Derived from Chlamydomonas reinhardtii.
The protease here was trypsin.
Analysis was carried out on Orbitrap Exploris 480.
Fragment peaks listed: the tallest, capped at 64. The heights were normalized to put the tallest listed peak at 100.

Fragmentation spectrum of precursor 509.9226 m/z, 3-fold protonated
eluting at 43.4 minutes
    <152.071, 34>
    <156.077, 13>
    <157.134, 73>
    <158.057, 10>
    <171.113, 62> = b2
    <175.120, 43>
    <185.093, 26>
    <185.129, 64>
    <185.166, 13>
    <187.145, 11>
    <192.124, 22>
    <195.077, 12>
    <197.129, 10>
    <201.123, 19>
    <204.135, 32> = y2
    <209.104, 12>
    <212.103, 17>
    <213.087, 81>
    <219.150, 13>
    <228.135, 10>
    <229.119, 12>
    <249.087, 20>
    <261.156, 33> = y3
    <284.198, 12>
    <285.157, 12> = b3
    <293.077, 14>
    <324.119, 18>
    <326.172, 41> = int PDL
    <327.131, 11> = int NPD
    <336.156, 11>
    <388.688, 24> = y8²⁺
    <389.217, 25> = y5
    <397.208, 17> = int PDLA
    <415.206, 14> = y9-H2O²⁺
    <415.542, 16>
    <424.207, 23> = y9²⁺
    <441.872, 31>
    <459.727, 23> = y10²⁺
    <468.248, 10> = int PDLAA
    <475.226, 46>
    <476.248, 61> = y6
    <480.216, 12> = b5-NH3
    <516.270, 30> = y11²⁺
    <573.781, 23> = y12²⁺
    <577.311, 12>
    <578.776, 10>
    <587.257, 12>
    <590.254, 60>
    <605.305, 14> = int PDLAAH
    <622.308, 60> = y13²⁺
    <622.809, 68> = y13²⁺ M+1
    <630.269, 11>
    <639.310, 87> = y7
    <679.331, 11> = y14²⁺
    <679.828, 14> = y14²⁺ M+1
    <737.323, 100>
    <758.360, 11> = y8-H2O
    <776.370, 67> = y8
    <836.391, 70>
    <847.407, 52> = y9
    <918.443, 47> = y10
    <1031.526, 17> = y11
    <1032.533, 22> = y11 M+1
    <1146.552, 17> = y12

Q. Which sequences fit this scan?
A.
- GLNPDLAAHYSGAGGK 99%

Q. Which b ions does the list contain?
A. b2 and b3.

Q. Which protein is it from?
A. Glucosidase 2 subunit beta (CHLRE_17g725350v5, A0A2K3CQK9), residues 25 to 40.

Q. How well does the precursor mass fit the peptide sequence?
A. The expected m/z is 509.9232, making the error -1.2 ppm.

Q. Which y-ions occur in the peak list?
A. y2, y3, y5, y6, y7, y8, y9, y10, y11, y12, y13 and y14.